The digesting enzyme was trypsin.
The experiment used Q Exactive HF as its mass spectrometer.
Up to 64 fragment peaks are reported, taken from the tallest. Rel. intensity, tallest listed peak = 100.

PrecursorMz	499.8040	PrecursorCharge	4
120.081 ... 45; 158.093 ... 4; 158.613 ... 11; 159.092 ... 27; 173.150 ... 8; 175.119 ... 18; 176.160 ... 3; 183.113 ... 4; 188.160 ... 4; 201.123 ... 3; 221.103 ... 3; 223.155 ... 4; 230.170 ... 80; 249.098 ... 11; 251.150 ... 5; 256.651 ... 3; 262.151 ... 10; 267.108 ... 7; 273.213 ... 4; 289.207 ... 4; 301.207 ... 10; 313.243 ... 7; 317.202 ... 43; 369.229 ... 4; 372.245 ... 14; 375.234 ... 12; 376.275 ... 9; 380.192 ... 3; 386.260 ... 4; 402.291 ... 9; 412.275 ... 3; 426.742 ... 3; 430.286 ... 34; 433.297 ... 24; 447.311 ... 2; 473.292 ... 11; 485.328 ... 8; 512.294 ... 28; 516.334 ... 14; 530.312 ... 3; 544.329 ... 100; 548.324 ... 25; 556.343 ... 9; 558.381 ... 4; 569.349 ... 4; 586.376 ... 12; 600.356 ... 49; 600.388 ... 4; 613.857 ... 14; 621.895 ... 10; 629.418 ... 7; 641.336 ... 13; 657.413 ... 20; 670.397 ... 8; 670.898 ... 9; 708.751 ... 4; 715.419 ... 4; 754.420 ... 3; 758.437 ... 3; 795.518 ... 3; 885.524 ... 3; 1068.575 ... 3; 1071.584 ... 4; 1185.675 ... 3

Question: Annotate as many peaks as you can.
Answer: 175.119 [y1], 262.151 [y2], 375.234 [y3], 512.294 [y4], 256.651 [y4 2+], 641.336 [y5], 754.420 [y6], 556.343 [y7 2+], 613.857 [y8 2+], 670.397 [y9 2+], 317.202 [b1], 430.286 [b2], 544.329 [b3], 657.413 [b4], 885.524 [b6], 621.895 [b7 2+], 158.093 [y1-NH3], 412.275 [b2-H2O], 289.207 [a1], 402.291 [a2], 516.334 [a3], 629.418 [a4], 183.113 [internal LS-H2O], 201.123 [internal LS], 223.155 [internal HL-CO], 249.098 [internal EH-H2O], 251.150 [internal HL], 267.108 [internal EH], 380.192 [internal LEH], 473.292 [internal DK[TMT6plex]], 586.376 [internal LDK[TMT6plex]], 600.388 [internal K[TMT6plex]LE], 715.419 [internal DK[TMT6plex]LE], 230.170 [cleaved tag], 670.898 [y9 2+ isotope]

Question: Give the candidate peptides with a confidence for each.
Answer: [TMT6plex]-SLNILDK[TMT6plex]LEHLSR (confidence 0.99)

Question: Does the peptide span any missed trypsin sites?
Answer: 1, namely after K7.

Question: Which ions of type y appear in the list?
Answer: y1, y2, y3, y4, y5, y6, y7, y8 and y9.

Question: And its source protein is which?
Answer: Carboxylesterase 3B (Ces3b, Q8VCU1), residues 355 to 367.